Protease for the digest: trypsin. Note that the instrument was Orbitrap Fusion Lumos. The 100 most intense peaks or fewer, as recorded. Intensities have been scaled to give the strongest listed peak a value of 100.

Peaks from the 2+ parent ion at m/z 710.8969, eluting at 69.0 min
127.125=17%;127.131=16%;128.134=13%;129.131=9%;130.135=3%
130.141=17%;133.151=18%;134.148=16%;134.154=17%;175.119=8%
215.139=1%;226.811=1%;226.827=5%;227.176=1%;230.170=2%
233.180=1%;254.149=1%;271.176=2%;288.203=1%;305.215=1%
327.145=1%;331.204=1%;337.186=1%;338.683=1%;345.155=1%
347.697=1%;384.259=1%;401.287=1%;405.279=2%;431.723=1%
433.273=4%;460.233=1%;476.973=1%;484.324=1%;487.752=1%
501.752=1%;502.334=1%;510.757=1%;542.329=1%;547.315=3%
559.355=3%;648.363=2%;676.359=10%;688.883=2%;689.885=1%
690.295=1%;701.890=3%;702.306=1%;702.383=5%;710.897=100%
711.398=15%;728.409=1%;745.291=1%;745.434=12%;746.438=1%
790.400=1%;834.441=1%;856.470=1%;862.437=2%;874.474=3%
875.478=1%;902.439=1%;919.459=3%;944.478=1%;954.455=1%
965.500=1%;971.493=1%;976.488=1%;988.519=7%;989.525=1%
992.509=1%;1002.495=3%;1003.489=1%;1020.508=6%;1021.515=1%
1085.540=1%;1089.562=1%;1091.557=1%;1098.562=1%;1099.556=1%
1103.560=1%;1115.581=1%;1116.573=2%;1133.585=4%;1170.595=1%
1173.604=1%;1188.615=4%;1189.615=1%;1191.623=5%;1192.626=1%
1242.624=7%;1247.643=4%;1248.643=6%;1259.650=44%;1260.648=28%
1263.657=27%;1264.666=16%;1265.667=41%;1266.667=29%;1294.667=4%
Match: [+304.2071]-QNEWGTLLR [confident]
Elemental formula: C57[13C]7H102N16[15N]2O18
Calculated monoisotopic mass: 1419.7795 Da
Mass error: -0.2 ppm
Explained intensity: 58%
Cleavages seen: 8 of 8
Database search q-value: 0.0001
Measured neutral mass: 1419.779 Da
Stretches of unproven order: none
Annotation:
175.119: y1
288.203: y2
401.287: y3
502.334: y4
559.355: y5
745.434: y6
874.474: y7
988.519: y8
433.273: b1
547.315: b2
676.359: b3
862.437: b4
919.459: b5
1020.508: b6
1133.585: b7
271.176: y2-NH3
384.259: y3-NH3
484.324: y4-H2O
542.329: y5-NH3
728.409: y6-NH3
856.470: y7-H2O
971.493: y8-NH3
902.439: b5-NH3
1002.495: b6-H2O
1115.581: b7-H2O
1116.573: b7-NH3
405.279: a1
648.363: a3
834.441: a4
992.509: a6
701.890: precursor-H2O²⁺
702.383: precursor-NH3²⁺
710.897: precursor²⁺
327.145: internal WGT-H2O
345.155: internal WGT
305.215: tag ion
127.125: reporter ion
127.131: reporter ion
128.134: reporter ion
129.131: reporter ion
130.135: reporter ion
130.141: reporter ion
133.151: reporter ion
134.148: reporter ion
134.154: reporter ion
711.398: precursor²⁺ isotope
746.438: y6 isotope
875.478: y7 isotope
989.525: y8 isotope
1021.515: b6 isotope